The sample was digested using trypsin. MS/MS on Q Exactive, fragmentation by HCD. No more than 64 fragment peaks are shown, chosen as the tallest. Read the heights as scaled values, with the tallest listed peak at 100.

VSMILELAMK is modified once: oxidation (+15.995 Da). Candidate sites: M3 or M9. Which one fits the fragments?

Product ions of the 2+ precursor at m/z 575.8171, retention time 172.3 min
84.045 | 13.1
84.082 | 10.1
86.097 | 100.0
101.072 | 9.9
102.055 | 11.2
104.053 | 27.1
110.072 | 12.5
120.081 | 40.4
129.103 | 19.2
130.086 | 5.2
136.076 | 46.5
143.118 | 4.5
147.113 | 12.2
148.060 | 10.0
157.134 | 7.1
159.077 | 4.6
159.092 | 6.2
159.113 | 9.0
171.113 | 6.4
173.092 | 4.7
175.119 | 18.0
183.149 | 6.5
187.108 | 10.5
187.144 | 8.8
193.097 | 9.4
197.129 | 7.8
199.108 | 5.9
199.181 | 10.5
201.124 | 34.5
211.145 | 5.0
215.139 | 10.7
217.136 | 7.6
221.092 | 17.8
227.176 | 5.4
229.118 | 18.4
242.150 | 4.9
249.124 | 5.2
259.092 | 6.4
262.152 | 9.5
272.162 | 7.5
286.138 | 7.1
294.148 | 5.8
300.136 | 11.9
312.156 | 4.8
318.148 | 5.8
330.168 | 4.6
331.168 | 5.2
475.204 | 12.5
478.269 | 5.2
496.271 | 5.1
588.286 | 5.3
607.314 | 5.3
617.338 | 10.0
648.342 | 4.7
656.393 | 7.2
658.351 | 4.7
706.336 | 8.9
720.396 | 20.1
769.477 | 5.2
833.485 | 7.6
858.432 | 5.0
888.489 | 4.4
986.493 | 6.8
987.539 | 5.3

Looking at b3 at 318.148, y6 at 720.396 and y7 at 833.485, the match is with M9, not with M3. Answer: M9 (VSMILELAM(ox)K).

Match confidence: high
Ions assigned: imm. L/I at 86.097 | imm. M at 104.053 | y6 at 720.396 | y1-H2O at 129.103 | imm. E-H2O at 84.045 | y1 at 147.113 | b3-H2O at 300.136 | imm. E at 102.055 | b2 at 187.108 | imm. K-NH3 at 84.082 | a2 at 159.113 | y7 at 833.485 | y6-CH4SO at 656.393 | b3 at 318.148 | y2 at 294.148 | y5 at 607.314 | y7-CH4SO at 769.477 | y4 at 478.269 | y1-NH3 at 130.086